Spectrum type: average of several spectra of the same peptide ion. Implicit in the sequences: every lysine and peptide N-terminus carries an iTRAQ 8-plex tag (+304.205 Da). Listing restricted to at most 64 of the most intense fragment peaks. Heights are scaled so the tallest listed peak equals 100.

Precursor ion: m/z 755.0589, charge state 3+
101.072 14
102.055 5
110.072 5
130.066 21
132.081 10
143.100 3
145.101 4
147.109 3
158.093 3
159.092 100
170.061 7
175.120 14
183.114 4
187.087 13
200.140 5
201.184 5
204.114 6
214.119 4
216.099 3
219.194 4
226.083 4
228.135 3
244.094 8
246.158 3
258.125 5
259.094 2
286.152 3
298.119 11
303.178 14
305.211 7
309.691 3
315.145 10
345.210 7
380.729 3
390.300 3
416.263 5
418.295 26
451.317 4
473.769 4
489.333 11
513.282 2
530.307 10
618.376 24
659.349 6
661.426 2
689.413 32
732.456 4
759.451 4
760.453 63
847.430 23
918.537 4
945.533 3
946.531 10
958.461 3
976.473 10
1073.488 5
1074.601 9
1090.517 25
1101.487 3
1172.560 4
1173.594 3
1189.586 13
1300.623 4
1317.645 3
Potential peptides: {"IAEAAWQVNESTENIGAR": "almost certain, 99%"}
PTMs: only the fixed ones | Monoisotopic mass: 2262.1547 Da | Share of listed intensity explained: 79% | Protein: ATP-dependent protease ATPase subunit HslU (hslU, P0A6H5) | Protein positions: 376-393 | Organism: Escherichia coli | Stretches of unproven order: S11-T12
Peak assignments:
175.120 y1
246.158 y2
303.178 y3
416.263 y4
530.307 y5
659.349 y6
847.430 y8
976.473 y9
1090.517 y10
1189.586 y11
1317.645 y12
418.295 b1
489.333 b2
618.376 b3
689.413 b4
760.453 b5
946.531 b6
1074.601 b7
158.093 y1-NH3
286.152 y3-NH3
513.282 y5-NH3
958.461 y9-H2O
1073.488 y10-NH3
1172.560 y11-NH3
1300.623 y12-NH3
390.300 a1
661.426 a4
732.456 a5
918.537 a6
200.140 int(QV-CO)
214.119 int(VN)
216.099 int(NE-CO)
226.083 int(NE-H2O)
228.135 int(QV)
244.094 int(NE)
258.125 int(AW)
315.145 int(WQ)
101.072 Imm-Q
102.055 Imm-E
159.092 Imm-W
305.211 tag ion

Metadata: Sample source (organism): Escherichia coli. Fragmentation technique: HCD.